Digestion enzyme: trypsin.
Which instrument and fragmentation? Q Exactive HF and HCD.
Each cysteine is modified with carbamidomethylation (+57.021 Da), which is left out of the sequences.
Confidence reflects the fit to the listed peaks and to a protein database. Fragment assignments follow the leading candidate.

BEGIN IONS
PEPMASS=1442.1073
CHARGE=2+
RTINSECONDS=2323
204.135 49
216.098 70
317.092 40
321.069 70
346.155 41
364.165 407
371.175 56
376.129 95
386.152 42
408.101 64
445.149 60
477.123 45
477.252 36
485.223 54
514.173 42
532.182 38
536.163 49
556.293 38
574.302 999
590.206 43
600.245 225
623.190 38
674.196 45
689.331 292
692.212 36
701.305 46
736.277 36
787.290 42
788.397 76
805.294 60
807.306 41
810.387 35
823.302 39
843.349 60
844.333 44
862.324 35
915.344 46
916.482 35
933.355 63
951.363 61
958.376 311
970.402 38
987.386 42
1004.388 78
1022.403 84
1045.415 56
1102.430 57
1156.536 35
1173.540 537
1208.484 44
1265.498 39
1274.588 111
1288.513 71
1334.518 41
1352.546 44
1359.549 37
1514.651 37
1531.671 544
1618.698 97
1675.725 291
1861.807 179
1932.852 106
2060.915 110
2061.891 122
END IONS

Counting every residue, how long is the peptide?
Residues: 26.

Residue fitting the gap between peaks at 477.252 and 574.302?
Difference 97.050, in line with proline (P) (residue mass 97.053).

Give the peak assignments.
{"204.135": "y2+ +GK", "364.165": "y3+ +C", "477.252": "y4+ +I", "574.302": "y5+ +P", "689.331": "y6+ +D", "788.397": "y7+ +V", "1173.540": "y10+ +PCQ", "1274.588": "y11+ +T", "1531.671": "y13+ +PC", "1618.698": "y14+ +S", "1675.725": "y15+ +G", "1861.807": "y16+ +W", "1932.852": "y17+ +A", "2060.915": "y19+ +GA", "216.098": "b2+ +SQ", "376.129": "b3+ +C", "536.163": "b4+ +C", "623.190": "b5+ +S", "823.302": "b7+ +SL", "951.363": "b9+ +GA", "1022.403": "b10+ +A", "1208.484": "b11+ +W", "1265.498": "b12+ +G", "1352.546": "b13+ +S", "346.155": "y3-H2O+", "1514.651": "y13-NH3+", "692.212": "b6-H2O+", "805.294": "b7-H2O+", "862.324": "b8-H2O+", "933.355": "b9-H2O+", "1004.388": "b10-H2O+", "1334.518": "b13-H2O+", "321.069": "CC internal", "371.175": "PIC internal", "386.152": "PCQ internal", "408.101": "CCS internal", "600.245": "PCQVD internal"}

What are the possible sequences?
SQCCSSLGAAWGSPCTPCQVDPICGK
Posterior probability: 0.99

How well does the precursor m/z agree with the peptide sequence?
The deviation from the calculated m/z of 1442.1030 is +3.0 ppm.

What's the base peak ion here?
The ion y5+ accounts for m/z 574.302: the last 5 residues (PICGK), charge 1+.

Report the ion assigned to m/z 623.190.
The ion observed at m/z 623.190 is b5+. It represents the first 5 residues (SQCCS), charge 1+.

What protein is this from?
Fibrillin-1 (FBN1, Q9TV36), residues 873 to 898; it is shared, with other genes numbering 5.